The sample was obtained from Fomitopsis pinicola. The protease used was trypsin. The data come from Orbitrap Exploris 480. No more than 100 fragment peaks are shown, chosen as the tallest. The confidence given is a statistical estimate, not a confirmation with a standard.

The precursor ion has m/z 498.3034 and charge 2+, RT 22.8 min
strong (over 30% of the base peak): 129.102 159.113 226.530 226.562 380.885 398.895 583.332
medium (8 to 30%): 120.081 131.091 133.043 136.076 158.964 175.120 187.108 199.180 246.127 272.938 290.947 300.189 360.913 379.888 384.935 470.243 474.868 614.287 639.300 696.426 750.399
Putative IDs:
#1 SVIILHSAR	99%
Modifications: none
Calculated mass: 994.5924 Da
Precursor mass error: -0.1 ppm
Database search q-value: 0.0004
Order not fixed by the main ion series: S1-V2, H6-A8
Peak annotations: y5 at 583.33, a2 at 159.11, y6 at 696.43, y1 at 175.12, y4 at 470.24, b2 at 187.11, b3 at 300.19